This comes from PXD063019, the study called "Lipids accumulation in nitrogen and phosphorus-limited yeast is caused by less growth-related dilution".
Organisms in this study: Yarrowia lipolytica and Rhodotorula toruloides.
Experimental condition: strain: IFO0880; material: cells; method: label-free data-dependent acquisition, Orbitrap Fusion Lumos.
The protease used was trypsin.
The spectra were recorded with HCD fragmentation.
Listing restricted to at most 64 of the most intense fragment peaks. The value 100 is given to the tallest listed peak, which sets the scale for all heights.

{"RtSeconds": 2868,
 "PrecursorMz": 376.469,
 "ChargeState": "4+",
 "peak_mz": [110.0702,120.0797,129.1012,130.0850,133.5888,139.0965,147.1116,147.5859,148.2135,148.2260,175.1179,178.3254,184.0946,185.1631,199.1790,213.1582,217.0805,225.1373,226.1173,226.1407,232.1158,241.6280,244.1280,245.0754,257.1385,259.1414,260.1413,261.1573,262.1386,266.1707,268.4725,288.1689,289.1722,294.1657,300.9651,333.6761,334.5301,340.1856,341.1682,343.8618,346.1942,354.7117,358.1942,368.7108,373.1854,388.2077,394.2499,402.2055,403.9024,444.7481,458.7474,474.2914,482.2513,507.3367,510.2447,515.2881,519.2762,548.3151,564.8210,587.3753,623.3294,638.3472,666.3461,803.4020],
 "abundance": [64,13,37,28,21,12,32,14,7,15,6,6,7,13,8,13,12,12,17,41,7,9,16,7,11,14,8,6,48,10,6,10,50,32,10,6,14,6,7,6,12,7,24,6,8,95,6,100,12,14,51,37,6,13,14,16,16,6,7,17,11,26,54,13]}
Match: RHPQFHLIVLDK
Confidence in the match: 0.99
Other possibilities: none
Intensity explained: 63% | Bond coverage: 9 of 11 | Precursor neutral mass: 1501.847 Da
Assigned peaks: 110.0702 -> imm(H), 120.0797 -> imm(F), 129.1012 -> y1-H2O, 130.0850 -> y1-NH3, 147.1116 -> y1, 147.5859 -> b2²⁺, 185.1631 -> int(IV-CO), 213.1582 -> int(IV), 226.1173 -> int(PQ), 244.1280 -> y2-H2O, 260.1413 -> b4²⁺, 262.1386 -> y2, 266.1707 -> a2, 268.4725 -> b6³⁺, 294.1657 -> b2, 333.6761 -> b5²⁺, 343.8618 -> b8³⁺, 358.1942 -> y3-NH3, 373.1854 -> int(PQF), 402.2055 -> b6²⁺, 403.9024 -> y10³⁺, 458.7474 -> b7²⁺, 474.2914 -> y4, 510.2447 -> int(HPQF), 515.2881 -> b8²⁺, 519.2762 -> b4, 548.3151 -> y9-NH3²⁺, 564.8210 -> b9²⁺, 587.3753 -> y5, 623.3294 -> int(PQFHL), 638.3472 -> a5, 666.3461 -> b5, 803.4020 -> b6